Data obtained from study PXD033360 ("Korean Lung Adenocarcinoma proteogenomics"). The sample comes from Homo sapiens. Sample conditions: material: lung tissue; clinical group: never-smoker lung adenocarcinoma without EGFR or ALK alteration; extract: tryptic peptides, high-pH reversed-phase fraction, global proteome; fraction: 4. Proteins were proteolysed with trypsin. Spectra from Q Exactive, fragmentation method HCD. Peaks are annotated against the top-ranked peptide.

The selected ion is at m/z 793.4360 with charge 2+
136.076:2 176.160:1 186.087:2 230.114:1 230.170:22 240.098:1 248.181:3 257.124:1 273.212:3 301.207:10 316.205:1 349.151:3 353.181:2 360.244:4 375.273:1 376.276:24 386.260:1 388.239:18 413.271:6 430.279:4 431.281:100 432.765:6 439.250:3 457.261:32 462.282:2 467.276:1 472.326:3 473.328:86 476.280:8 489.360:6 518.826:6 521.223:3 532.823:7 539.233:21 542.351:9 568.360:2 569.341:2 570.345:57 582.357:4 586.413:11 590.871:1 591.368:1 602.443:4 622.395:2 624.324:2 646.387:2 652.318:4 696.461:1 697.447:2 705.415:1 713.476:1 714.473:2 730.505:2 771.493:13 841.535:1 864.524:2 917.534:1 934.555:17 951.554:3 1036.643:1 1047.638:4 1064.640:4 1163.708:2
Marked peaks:
| m/z | ion |
|---|---|
| 376.28 | y1 |
| 473.33 | y2 |
| 586.41 | y3 |
| 714.47 | y4 |
| 771.49 | y5 |
| 934.56 | y6 |
| 1047.64 | y7 |
| 301.21 | b1 |
| 388.24 | b2 |
| 539.23 | b3 |
| 652.32 | b4 |
| 696.46 | y4-H2O |
| 697.45 | y4-NH3 |
| 917.53 | y6-NH3 |
| 521.22 | b3-H2O |
| 273.21 | a1 |
| 360.24 | a2 |
| 624.32 | a4 |
| 186.09 | int GQ |
| 349.15 | int YGQ |
| 136.08 | Imm-Y |
| 230.17 | intact tag |
Assignment: [TMT6plex]-ASC[Trioxidation]LYGQLPK[TMT6plex]
P(correct): 0.90
Modified residues: a TMT 6/10/11-plex tag on the N-terminus, trioxidation on C3 and a TMT 6/10/11-plex tag on K10; Monoisotopic mass: 1584.8587 Da; Precursor error: -0.8 ppm; Explained intensity: 46%; Cleavages seen: 9 of 9; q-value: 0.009; Protein: Glutathione S-transferase P (GSTP1, P09211); Protein positions: 46-55; Taxon: Homo sapiens; Neutral mass: 1584.857 Da